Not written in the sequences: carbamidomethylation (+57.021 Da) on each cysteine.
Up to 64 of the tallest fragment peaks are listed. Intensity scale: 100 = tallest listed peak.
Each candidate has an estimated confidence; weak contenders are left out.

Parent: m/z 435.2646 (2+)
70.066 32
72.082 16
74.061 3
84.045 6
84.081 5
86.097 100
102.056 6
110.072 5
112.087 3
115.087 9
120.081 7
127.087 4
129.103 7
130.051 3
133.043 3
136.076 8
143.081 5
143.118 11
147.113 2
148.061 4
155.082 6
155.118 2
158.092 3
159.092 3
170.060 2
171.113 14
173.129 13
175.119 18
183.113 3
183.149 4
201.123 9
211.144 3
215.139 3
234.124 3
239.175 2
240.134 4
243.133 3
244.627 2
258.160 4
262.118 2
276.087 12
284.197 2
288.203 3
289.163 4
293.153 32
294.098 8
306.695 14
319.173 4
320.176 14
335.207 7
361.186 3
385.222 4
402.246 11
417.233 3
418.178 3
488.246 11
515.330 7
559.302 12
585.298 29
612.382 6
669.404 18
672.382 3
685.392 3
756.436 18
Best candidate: SLGPILNR
Confidence: more likely than not
Next best: SIGPILNR (less likely)
Measured neutral mass: 868.515 Da
Fragment matches (top candidate):
ion	m/z
P immonium	70.066
L/I immonium	86.097
R-NH3 immonium	112.087
internal-GP-CO	127.087
internal-LG-CO	143.118
internal-GP	155.082
y(1)-NH3	158.092
internal-LG	171.113
a(2)	173.129
y(1)	175.119
b(2)-H2O	183.113
internal-PI-CO	183.149
b(2)	201.123
internal-PI	211.144
b(3)-H2O	240.134
y(2)	289.163
y(5)²⁺	306.695
y(6)²⁺	335.207
y(3)-NH3	385.222
y(3)	402.246
y(4)	515.330
y(5)	612.382
y(6)	669.404

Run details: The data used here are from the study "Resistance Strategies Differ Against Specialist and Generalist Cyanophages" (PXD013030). The sample: organism: Synechococcus; treatment: cyanophage infection. Proteins were subjected to digestion with trypsin. Instrument: Q Exactive (fragmentation by HCD).